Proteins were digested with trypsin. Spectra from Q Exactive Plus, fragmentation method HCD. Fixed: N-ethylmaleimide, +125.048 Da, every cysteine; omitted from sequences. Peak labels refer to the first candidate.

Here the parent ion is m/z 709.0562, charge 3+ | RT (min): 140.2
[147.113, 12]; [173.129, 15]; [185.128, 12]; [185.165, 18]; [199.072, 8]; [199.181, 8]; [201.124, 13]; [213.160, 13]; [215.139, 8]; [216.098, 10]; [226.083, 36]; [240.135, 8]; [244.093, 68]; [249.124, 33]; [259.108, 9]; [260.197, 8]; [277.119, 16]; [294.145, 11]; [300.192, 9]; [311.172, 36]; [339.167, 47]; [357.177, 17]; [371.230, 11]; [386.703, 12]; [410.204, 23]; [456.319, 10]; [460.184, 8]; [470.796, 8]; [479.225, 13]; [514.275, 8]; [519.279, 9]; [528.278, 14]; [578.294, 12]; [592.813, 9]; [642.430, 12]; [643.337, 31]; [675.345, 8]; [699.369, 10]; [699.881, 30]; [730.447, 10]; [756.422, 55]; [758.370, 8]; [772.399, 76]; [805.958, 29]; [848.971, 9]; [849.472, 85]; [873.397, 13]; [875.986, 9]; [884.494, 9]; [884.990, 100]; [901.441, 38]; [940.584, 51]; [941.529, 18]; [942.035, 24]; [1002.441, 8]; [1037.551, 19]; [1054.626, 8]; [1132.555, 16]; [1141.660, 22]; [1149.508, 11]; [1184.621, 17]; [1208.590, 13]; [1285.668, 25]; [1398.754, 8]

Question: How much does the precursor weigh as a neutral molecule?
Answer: Subtract 1.00728 from the m/z and multiply the result by 3: 2124.147 Da.

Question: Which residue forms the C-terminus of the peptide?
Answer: Arginine (R).

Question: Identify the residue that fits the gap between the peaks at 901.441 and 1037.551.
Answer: The two peaks differ by 136.110; this matches lysine (K) with a heavy SILAC label, residue mass 136.109.

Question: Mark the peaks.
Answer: 185.13 y1 +R(+10.01), 528.28 y5, 675.35 y6 +F, 772.40 y7 +P, 386.70 y7^2+, 901.44 y8 +E, 1037.55 y9 +K(+8.01), 519.28 y9^2+, 1184.62 y10 +F, 592.81 y10^2+, 1285.67 y11 +T, 643.34 y11^2+, 1398.75 y12 +I, 699.88 y12^2+, 756.42 y13^2+ +L, 805.96 y14^2+ +V, 849.47 y15^2+ +S, 884.99 y16^2+ +A, 244.09 b2 +EN, 357.18 b3 +I, 941.53 b9, 875.99 y16-18^2+, 226.08 b2-18, 339.17 b3-18, 410.20 b4-18, 216.10 a2, 185.17 VL-28 internal, 213.16 VL internal, 215.14 IT internal, 249.12 TF internal, 300.19 SVL internal, 371.23 IASV internal, 514.28 TFK(+8.01)E internal

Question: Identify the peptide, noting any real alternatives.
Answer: ENIASVLITFK(+8.01)EPFGTQGR(+10.01), 99%

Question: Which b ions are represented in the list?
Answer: b2, b3 and b9.

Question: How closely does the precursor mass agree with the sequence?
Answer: Compared with the calculated m/z (709.0518), the error amounts to +6.3 ppm.